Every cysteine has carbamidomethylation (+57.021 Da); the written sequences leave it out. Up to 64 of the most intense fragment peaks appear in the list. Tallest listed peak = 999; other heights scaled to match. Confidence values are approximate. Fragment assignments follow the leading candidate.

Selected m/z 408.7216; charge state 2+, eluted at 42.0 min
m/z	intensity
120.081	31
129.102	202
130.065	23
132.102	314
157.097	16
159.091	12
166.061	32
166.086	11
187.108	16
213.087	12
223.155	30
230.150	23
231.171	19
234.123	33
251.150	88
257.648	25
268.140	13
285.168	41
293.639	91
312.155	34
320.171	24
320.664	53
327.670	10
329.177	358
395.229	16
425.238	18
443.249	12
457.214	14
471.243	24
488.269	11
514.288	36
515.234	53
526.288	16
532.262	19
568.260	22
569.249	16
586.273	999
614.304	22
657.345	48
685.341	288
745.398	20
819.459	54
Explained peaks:
* 132.102 = y1 +L
* 231.171 = y2 +V
* 745.398 = y6
* 285.168 = b3 +AGR
* 471.243 = b4 +W
* 586.273 = b5 +D
* 293.639 = b5++
* 685.341 = b6 +V
* 268.140 = b3-NH3
* 568.260 = b5-H2O
* 569.249 = b5-NH3
* 443.249 = a4
* 657.345 = a6
* 515.234 = int. GRWD
* 159.091 = imm. W
Candidate: AGRWDVL
Match confidence: secure
Chemical formula: C37H57N11O10; Calculated mass: 815.4290 Da; Precursor mass error: -0.4 ppm; Matched intensity: 62%; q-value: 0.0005; Protein match: Heterogeneous nuclear ribonucleoprotein U-like protein 1 (HNRNPUL1, Q9BUJ2); Neutral mass: 815.429 Da

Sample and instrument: Organism: Homo sapiens. Recorded for this sample: strain: HEK 293T; extract: chymotrypsin digest. Proteins were subjected to digestion with chymotrypsin. Instrument and fragmentation method: Q Exactive, HCD.